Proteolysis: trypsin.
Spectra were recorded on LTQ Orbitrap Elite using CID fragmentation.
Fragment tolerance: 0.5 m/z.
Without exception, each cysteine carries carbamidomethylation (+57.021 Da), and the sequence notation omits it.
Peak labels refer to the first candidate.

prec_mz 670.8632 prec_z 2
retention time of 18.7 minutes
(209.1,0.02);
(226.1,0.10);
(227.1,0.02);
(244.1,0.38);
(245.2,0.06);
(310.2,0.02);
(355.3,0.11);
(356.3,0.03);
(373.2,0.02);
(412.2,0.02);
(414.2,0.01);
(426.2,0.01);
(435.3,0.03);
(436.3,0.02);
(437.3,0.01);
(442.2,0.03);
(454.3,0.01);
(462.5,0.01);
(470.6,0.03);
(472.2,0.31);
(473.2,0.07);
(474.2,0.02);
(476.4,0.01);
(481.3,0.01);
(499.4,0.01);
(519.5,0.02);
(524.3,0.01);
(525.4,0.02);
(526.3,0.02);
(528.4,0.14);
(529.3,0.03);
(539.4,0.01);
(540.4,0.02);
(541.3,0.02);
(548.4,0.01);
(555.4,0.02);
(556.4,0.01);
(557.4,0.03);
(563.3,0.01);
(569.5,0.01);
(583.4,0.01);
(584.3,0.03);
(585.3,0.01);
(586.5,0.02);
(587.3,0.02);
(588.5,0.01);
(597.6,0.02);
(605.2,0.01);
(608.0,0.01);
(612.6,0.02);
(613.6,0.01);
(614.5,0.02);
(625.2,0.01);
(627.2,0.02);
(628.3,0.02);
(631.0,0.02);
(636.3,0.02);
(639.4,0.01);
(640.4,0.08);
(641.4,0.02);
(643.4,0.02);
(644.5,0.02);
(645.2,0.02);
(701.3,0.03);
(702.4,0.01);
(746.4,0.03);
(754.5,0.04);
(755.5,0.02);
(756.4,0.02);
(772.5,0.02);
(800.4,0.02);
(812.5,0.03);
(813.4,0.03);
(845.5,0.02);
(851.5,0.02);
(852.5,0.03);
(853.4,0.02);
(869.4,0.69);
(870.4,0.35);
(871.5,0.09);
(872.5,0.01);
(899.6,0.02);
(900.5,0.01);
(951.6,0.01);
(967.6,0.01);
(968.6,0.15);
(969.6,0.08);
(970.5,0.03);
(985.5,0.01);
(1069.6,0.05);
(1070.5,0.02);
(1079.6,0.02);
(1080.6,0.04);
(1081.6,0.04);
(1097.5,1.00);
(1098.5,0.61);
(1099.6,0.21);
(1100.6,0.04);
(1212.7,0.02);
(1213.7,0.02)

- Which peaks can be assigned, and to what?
  244.1 = y2 +PK | 373.2 = y3 +E | 472.2 = y4 +V | 701.3 = y6 +ND | 899.6 = y8 +VV | 528.4 = y9^2 +R | 614.5 = y11^2 +GD | 442.2 = b4 | 541.3 = b5 +V | 640.4 = b6 +V | 754.5 = b7 +N | 869.4 = b8 +D | 968.6 = b9 +V | 1097.5 = b10 +E | 226.1 = y2-18 | 355.3 = y3-18 | 852.5 = b8-17 | 1080.6 = b10-17 | 1069.6 = a10 | 356.3 = y3-18 iso1 | 473.2 = y4 iso1 | 641.4 = b6 iso1 | 702.4 = y6 iso1 | 755.5 = b7 iso1 | 853.4 = b8-17 iso1 | 870.4 = b8 iso1 | 900.5 = y8 iso1 | 969.6 = b9 iso1 | 1098.5 = b10 iso1

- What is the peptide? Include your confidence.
  1) IGDRVVNDVEPK (0.99)

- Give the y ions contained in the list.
  y2, y3, y4, y6, y8, y9 and y11.

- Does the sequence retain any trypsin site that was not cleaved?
  Uncut after R4; total 1.